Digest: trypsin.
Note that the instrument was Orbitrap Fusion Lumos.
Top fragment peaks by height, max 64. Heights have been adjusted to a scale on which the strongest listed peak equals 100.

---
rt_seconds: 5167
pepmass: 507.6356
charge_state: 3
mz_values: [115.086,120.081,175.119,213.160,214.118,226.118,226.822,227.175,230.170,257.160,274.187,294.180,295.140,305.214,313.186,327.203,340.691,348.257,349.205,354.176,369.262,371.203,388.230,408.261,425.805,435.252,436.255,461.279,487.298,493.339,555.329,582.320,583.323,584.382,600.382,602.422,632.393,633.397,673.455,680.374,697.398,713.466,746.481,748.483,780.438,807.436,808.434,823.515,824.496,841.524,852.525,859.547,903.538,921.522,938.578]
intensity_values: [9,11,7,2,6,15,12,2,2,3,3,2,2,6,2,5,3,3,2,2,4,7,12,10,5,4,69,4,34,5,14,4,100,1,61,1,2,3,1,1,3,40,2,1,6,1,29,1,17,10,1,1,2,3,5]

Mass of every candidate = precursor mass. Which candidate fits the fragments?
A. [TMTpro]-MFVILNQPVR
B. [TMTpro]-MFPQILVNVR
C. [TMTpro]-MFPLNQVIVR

Answer B: [TMTpro]-MFPQILVNVR. The b and y ion matches total 5 for A, 13 for B and 7 for C.

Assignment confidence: high
Labelled peaks:
120.081 immonium F
175.119 y1
213.160 int LV
214.118 int VN
226.118 int PQ
227.175 int IL
257.160 y2-NH3
274.187 y2
305.214 intact tag
313.186 int VNV
327.203 int LVN
371.203 y3-NH3
388.230 y3
408.261 a1
436.255 b1
461.279 y8-NH3^2
487.298 y4
555.329 a2
583.323 b2
600.382 y5
680.374 b3
713.466 y6
780.438 a4
808.434 b4
824.496 y7-NH3
841.524 y7
921.522 b5
938.578 y8